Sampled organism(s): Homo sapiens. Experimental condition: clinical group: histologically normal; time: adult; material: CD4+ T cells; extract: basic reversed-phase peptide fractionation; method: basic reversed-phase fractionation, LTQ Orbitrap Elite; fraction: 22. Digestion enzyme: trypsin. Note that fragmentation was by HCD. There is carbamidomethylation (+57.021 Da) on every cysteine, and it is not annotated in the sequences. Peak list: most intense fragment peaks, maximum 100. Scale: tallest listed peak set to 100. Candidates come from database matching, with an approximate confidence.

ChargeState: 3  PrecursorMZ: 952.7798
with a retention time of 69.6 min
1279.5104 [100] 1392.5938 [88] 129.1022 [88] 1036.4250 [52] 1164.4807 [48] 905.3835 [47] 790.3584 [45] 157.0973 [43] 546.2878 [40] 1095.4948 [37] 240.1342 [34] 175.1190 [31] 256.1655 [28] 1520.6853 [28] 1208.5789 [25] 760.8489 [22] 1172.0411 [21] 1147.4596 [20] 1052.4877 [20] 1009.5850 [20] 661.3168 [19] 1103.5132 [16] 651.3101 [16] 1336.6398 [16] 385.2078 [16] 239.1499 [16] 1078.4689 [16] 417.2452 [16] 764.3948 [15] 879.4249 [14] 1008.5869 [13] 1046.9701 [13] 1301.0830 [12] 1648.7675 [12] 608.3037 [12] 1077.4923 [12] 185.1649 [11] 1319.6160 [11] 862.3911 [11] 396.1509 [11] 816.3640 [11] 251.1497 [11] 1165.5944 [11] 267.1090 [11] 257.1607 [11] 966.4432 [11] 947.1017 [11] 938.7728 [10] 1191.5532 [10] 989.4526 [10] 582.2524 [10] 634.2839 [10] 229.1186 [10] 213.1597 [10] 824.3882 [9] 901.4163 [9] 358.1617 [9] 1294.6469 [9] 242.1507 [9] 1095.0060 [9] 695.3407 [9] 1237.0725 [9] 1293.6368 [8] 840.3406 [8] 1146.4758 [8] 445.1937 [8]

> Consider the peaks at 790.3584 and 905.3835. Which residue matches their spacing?
Spacing 115.0251 -> aspartate (D), residue mass 115.0269.

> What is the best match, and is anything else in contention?
(carb)-LVEEHLDSEIQKLDQMDEDELER - confident

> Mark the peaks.
175.12	y_1
417.25	y_3
546.29	y_4
661.32	y_5
790.36	y_6
905.38	y_7
1036.43	y_8
1164.48	y_9
1279.51	y_10
1392.59	y_11
1520.69	y_12
760.85	y_12++
989.45	y_16++
1046.97	y_17++
1103.51	y_18++
1172.04	y_19++
1301.08	y_21++
157.10	b_1
256.17	b_2
385.21	b_3
651.31	b_5
764.39	b_6
879.42	b_7
966.44	b_8
1095.49	b_9
1208.58	b_10
1336.64	b_11
1146.48	y_9-H2O
1147.46	y_9-NH3
816.36	y_13-NH3++
1095.01	y_18-NH3++
1077.49	b_9-H2O
1319.62	b_11-NH3
129.10	a_1
947.10	precursor-NH3+++
229.12	int VE
242.15	int IQ
251.15	int HL
257.16	int QK
267.11	int EH
358.16	int VEE
396.15	int EEH
445.19	int LDSE

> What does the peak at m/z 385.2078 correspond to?
m/z 385.2078 represents b_3, namely the first 3 residues (LVE), charge 1+.